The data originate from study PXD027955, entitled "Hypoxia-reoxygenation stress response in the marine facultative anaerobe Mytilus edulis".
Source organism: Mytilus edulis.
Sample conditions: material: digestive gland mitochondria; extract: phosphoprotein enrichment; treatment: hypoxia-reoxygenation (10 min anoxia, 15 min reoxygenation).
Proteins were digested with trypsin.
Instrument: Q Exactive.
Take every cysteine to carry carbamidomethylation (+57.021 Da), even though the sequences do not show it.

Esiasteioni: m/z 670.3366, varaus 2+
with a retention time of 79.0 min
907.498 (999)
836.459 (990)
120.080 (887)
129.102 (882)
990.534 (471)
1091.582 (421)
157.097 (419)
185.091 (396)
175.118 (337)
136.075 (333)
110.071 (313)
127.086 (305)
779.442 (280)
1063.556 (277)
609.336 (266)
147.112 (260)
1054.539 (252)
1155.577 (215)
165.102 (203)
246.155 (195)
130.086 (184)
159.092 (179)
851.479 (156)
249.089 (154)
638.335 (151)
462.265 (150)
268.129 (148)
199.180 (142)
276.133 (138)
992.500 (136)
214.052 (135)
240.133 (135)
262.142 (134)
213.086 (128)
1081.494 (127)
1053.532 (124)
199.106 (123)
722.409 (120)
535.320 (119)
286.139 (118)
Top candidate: SPTM[+15.9949]AGGLFSISR
Probability: 99%
Modified residues: oxidation on M4
Molecular formula: C57H94N16O19S
Calculated mass: 1338.6602 Da
Share of listed intensity explained: 59%
Bonds covered: 8 of 12
Protein: Polypeptide N-acetylgalactosaminyltransferase (MEDL_27625, A0A8S3RZH6)
Taxon: Mytilus edulis
Assignments: 175.12 (y1), 462.27 (y4), 609.34 (y5), 779.44 (y7), 836.46 (y8), 907.50 (y9), 1054.54 (y10), 1155.58 (y11), 185.09 (b2), 286.14 (b3), 990.53 (y10-64), 1091.58 (y11-64), 268.13 (b3-18), 157.10 (a2), 638.34 (parent-64^2), 199.11 (internal-PT), 249.09 (internal-TM[+15.9949]), 120.08 (imm F)